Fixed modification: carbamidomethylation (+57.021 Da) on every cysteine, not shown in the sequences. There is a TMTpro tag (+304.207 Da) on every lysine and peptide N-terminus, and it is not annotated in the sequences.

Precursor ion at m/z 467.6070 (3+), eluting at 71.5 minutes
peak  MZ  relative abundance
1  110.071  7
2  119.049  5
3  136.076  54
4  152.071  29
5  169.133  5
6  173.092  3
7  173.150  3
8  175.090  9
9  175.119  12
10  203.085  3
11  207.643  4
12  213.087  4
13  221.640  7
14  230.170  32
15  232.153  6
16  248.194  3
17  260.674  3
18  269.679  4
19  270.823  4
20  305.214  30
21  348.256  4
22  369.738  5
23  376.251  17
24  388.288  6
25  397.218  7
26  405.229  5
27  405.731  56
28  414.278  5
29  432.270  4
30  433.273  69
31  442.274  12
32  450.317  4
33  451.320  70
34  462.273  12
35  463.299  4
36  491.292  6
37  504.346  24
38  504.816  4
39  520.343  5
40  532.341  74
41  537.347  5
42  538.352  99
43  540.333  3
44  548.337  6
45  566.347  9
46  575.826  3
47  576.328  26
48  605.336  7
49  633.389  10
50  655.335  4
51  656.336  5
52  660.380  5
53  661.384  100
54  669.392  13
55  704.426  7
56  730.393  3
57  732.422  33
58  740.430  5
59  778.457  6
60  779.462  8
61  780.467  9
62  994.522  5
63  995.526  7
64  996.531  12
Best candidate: AGVEAMSK (0.99)
Modified residues: only the fixed ones; Calculated monoisotopic mass: 1399.7990 Da; Mass error: +0.1 ppm; Explained intensity: 57%; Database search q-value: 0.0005; Species: Homo sapiens; Measured neutral mass: 1399.799 Da; Order not fixed by the main ion series: none
Fragment matches:
175.090  int AM-28
203.085  int AM
260.674  y2-18^2+
269.679  y2^2+
305.214  whole tag
348.256  a1
376.251  b1
433.273  b2
451.320  y1
504.346  a3
520.343  y2-18
532.341  b3
538.352  y2
633.389  a4
661.384  b4
669.392  y3
704.426  a5
732.422  b5
740.430  y4

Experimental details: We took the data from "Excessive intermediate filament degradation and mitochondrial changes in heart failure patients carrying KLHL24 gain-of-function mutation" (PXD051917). In terms of species, the sample is from Homo sapiens. Digestion: trypsin. Instrument = Orbitrap Exploris 480; fragmentation = HCD.